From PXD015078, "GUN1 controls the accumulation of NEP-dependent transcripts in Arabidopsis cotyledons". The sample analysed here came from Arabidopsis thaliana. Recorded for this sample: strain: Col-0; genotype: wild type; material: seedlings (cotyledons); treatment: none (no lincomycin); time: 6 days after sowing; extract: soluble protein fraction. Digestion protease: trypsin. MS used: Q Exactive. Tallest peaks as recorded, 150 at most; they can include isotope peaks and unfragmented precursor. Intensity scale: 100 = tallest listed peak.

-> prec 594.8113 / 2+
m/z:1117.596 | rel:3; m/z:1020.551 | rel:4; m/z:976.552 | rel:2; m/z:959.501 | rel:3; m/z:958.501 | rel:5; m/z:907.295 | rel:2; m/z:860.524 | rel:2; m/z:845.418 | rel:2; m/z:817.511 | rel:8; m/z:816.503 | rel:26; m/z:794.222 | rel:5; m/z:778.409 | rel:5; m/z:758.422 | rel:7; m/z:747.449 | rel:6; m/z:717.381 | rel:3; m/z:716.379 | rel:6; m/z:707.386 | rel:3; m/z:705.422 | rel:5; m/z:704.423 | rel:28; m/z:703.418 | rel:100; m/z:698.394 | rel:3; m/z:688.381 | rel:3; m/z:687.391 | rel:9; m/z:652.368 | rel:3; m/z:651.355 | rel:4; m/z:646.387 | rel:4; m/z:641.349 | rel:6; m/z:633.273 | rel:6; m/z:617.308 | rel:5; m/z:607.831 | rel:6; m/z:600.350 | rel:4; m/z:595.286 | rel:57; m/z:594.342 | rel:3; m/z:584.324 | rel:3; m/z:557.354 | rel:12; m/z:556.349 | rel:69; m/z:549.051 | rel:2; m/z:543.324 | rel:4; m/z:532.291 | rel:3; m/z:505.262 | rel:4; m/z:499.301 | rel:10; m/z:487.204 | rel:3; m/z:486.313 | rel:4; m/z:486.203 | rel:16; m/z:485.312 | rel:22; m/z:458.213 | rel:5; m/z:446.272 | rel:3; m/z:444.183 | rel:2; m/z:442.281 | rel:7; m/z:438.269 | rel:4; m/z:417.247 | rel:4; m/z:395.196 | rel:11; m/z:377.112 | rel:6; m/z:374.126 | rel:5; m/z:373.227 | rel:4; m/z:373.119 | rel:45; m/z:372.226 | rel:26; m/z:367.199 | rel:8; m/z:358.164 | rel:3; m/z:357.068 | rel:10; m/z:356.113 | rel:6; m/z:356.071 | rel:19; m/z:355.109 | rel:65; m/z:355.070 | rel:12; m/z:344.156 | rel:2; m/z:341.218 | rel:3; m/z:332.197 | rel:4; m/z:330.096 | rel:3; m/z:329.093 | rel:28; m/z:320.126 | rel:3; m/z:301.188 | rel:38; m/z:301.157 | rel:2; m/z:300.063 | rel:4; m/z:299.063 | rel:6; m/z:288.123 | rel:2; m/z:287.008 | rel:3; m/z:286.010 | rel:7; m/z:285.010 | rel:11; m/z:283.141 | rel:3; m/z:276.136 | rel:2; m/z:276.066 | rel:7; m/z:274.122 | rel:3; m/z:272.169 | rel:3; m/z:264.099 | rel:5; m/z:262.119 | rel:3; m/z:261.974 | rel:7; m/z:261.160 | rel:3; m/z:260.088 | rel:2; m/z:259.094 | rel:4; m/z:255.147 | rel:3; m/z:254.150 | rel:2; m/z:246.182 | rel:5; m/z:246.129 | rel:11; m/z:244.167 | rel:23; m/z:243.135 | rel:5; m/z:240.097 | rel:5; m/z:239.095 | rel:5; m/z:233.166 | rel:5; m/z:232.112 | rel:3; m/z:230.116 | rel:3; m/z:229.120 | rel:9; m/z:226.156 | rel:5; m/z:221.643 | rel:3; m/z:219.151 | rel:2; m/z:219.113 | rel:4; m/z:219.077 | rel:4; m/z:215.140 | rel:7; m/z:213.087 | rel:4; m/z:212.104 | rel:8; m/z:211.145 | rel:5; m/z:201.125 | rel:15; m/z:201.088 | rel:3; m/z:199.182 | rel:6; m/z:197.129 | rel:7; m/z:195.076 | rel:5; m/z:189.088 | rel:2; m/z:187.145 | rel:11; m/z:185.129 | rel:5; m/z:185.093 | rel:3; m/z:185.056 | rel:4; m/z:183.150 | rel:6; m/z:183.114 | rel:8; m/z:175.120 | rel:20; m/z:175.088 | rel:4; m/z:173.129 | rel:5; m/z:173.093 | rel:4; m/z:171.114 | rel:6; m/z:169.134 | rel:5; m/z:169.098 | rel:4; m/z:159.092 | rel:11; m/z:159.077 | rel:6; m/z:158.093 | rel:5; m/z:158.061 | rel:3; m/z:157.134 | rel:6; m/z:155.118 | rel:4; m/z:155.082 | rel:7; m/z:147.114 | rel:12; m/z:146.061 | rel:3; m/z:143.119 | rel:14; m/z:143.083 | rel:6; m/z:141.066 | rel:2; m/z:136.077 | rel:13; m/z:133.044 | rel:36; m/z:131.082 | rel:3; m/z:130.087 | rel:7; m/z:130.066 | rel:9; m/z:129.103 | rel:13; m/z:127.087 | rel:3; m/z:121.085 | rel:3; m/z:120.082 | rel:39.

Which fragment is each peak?
147.11 y1, 244.17 y2, 301.19 y3, 372.23 y4, 485.31 y5, 556.35 y6, 703.42 y7, 816.50 y8, 213.09 b2, 373.12 b3, 486.20 b4, 633.27 b5, 129.10 y1-18, 130.09 y1-17, 226.16 y2-18, 195.08 b2-18, 355.11 b3-18, 185.09 a2, 458.21 a4, 127.09 internal-GP-28, 155.08 internal-GP, 157.13 internal-AL-28, 185.13 internal-AL, 219.11 internal-FA, 233.17 internal-LF-28, 246.13 internal-C(cam)L-28, 261.16 internal-LF, 274.12 internal-C(cam)L, 332.20 internal-LFA, 120.08 F immonium, 133.04 C(cam) immonium, 121.09 F immonium M+1, 356.11 b3-18 M+1, 373.23 y4 M+1, 374.13 b3 M+1, 486.31 y5 M+1, 487.20 b4 M+1, 557.35 y6 M+1, 704.42 y7 M+1, 705.42 y7 M+2, 817.51 y8 M+1

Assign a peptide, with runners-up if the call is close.
(pyro)-QTC(cam)LFALAGPK
Match confidence: 99%